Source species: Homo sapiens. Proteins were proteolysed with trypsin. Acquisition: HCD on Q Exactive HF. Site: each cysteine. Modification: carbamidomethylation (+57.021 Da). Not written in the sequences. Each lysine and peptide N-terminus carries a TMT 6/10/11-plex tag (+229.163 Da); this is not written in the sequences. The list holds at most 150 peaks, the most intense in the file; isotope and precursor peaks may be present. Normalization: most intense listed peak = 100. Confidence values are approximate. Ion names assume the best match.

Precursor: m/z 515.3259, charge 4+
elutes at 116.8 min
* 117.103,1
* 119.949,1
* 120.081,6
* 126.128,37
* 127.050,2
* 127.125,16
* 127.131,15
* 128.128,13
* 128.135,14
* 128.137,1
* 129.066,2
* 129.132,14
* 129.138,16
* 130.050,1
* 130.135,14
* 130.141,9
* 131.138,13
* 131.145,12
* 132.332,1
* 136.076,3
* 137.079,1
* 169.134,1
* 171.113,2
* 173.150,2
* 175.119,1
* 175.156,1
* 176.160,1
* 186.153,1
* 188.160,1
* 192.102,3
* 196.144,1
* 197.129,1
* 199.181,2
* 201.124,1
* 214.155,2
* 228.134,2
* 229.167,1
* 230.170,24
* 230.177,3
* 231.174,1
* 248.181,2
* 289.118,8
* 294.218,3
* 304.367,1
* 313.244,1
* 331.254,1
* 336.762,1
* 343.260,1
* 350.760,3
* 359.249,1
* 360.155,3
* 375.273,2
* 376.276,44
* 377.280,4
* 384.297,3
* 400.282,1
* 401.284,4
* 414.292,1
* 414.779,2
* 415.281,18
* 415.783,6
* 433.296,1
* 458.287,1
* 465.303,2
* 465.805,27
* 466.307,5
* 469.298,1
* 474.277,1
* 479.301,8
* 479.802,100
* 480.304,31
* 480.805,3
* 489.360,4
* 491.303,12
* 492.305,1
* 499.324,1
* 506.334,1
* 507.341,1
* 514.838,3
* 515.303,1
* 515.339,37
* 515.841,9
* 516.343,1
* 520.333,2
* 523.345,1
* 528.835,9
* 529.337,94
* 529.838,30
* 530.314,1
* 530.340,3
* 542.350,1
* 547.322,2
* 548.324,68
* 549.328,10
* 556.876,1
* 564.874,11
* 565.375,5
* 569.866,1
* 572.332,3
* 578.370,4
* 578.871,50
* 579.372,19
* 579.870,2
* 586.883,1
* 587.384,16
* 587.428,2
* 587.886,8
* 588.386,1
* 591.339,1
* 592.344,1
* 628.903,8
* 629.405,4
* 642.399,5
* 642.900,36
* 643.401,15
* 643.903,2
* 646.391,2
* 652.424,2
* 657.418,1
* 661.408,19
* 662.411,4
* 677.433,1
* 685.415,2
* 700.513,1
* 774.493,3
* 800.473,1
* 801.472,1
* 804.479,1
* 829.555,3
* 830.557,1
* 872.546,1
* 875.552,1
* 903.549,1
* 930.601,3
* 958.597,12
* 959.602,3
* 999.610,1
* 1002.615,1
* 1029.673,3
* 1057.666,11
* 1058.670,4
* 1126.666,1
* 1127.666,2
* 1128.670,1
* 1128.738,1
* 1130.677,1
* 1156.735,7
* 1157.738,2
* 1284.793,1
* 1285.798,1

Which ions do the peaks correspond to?
y1	376.28
y2	491.30
y3	548.32
y4	661.41
y5	774.49
b1	587.43
b1^2	294.22
b2	700.51
b2^2	350.76
b3	829.56
b3^2	415.28
b4	958.60
b4^2	479.80
b5	1057.67
b5^2	529.34
b6	1156.74
b6^2	578.87
b7	1284.79
b7^2	642.90
y1-NH3	359.25
y2-NH3	474.28
y3-H2O	530.31
y4-H2O	643.40
b5-H2O^2	520.33
b6-H2O^2	569.87
a4	930.60
a5	1029.67
a6	1128.74
int(LG)	171.11
int(VQ)	228.13
whole tag	230.17
reporter	126.13
reporter	127.13
reporter	127.13
reporter	128.13
reporter	128.14
reporter	128.14
reporter	129.13
reporter	129.14
reporter	130.14
reporter	130.14
reporter	131.14
reporter	131.15
whole tag 13C	231.17
y1 13C	377.28
b3^2 13C	415.78
b4^2 13C	480.30
b4^2 13C2	480.81
y2 13C	492.31
b5^2 13C	529.84
b5^2 13C2	530.34
y3 13C	549.33
b6^2 13C	579.37
b6^2 13C2	579.87
y4 13C	662.41
b3 13C	830.56
b4 13C	959.60
b5 13C	1058.67
b6 13C	1157.74
b7 13C	1285.80

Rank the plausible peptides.
1. KLEEVVQILGDK [99%]